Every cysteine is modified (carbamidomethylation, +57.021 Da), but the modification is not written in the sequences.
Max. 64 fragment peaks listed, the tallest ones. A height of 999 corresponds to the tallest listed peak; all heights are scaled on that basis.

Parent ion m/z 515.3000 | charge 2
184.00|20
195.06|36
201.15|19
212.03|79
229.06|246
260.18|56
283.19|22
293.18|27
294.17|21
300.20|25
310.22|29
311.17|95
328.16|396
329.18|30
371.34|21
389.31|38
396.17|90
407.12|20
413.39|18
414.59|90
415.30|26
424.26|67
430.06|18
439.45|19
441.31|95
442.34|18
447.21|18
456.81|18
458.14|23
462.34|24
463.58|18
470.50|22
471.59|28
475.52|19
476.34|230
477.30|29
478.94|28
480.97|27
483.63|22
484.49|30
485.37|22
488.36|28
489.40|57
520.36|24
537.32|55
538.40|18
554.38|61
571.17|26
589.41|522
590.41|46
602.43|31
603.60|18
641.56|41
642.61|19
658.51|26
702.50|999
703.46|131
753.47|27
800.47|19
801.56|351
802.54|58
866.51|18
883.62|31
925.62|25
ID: NNVILSEIK (confidence 99%)
Modified residues: none
Calculated monoisotopic mass: 1028.5866 Da
Precursor mass error: -1.1 ppm
Backbone bonds with an ion: 7 of 8
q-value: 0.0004
Protein's organism: Mesomycoplasma hyopneumoniae
Explained peaks: 201.15 -> a2; 212.03 -> b2-17; 229.06 -> b2; 260.18 -> y2; 300.20 -> a3; 310.22 -> b3-18; 311.17 -> b3-17; 328.16 -> b3; 371.34 -> y3-18; 389.31 -> y3; 424.26 -> b4-17; 441.31 -> b4; 442.34 -> b4+i; 476.34 -> y4; 477.30 -> y4+i; 537.32 -> b5-17; 538.40 -> b5-17+i; 554.38 -> b5; 589.41 -> y5; 590.41 -> y5+i; 641.56 -> b6; 642.61 -> b6+i; 702.50 -> y6; 703.46 -> y6+i; 753.47 -> b7-17; 801.56 -> y7; 802.54 -> y7+i; 883.62 -> b8

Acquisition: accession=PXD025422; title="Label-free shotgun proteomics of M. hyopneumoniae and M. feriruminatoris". The study covers Mesomycoplasma hyopneumoniae 232 and Mycoplasma feriruminatoris. The proteins were cleaved with trypsin. How were the spectra acquired? On LTQ Orbitrap Velos, using CID. The fragment scans are low resolution (about ±0.5 m/z).